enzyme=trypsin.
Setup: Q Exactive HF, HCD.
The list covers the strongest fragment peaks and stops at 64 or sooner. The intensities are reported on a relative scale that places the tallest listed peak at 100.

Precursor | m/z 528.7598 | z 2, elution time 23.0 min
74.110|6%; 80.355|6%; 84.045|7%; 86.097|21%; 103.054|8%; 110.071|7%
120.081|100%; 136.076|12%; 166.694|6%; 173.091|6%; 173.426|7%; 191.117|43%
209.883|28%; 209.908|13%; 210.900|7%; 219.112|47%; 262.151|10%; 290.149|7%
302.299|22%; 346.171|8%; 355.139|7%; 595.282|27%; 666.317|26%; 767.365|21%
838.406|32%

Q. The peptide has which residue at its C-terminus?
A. R (arginine).

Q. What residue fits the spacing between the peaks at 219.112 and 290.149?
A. Peak-to-peak difference 71.037; matches alanine (A), residue mass 71.037.

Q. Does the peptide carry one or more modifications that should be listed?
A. None.

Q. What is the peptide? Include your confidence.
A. FAATAGFESR
Probability: 0.99

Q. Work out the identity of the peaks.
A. 84.045 (immonium E-H2O) | 120.081 (immonium F) | 173.091 (int. AT) | 191.117 (a2) | 219.112 (b2) | 262.151 (y2) | 290.149 (b3) | 595.282 (y5) | 666.317 (b7) | 767.365 (y7) | 838.406 (y8)

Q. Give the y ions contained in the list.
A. y2, y5, y7 and y8.

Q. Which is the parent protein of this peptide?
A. Cytochrome b-c1 complex subunit 2, mitochondrial (G6F64_002405, A0A9P7BVF2, Rhizopus oryzae), residues 357 to 366; the same sequence is also encoded elsewhere (other genes: 1).

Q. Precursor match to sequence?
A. Error in ppm: +1.4 (calculated m/z 528.7591).

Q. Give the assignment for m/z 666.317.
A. mz=666.317; ion=b7; description=the first 7 residues (FAATAGF), charge 1+